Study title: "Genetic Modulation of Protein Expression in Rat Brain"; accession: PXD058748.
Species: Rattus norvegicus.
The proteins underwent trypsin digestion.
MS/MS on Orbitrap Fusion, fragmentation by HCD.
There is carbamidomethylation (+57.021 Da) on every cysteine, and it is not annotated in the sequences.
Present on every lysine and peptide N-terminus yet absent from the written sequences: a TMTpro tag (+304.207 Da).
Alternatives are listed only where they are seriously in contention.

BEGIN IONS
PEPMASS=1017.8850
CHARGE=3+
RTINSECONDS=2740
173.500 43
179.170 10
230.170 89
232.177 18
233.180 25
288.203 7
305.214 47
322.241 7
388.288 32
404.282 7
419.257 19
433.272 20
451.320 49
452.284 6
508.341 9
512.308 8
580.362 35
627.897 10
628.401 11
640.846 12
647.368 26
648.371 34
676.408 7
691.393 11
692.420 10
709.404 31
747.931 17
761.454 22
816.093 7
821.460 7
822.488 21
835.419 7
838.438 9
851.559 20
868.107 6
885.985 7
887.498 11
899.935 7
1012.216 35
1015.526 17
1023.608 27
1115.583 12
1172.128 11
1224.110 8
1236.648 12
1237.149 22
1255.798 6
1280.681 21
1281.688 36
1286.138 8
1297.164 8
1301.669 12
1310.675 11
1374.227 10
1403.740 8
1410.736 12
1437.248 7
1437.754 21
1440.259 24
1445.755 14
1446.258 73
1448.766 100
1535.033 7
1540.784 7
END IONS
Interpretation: NKGDEEEEEEKLEEK [very strong, 99%]
Mods: only the fixed ones; Elemental formula: C106[13C]28H219N23[15N]8O47; Mass error: -2.3 ppm; Bonds covered: 11 of 14; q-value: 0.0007; Protein's organism: Rattus norvegicus; Observed mass: 3050.633 Da; Residues whose order the peaks leave open: G3-D4
Matched peaks: whole tag at 305.214, b1 at 419.257, y1 at 451.320, b4 2+ at 512.308, y2 at 580.362, y5 2+ at 627.897, y5 2+ iso1 at 628.401, y3-H2O at 691.393, y6 2+ at 692.420, y3 at 709.404, y7-H2O 2+ at 747.931, y8 2+ at 821.460, y4 at 822.488, b2 at 851.559, y9 2+ at 885.985, precursor-NH3 3+ at 1012.216, b4 at 1023.608, b11 2+ at 1115.583, b12 2+ at 1172.128, b13 2+ at 1236.648, b13 2+ iso1 at 1237.149, b6 at 1281.688, b7 at 1410.736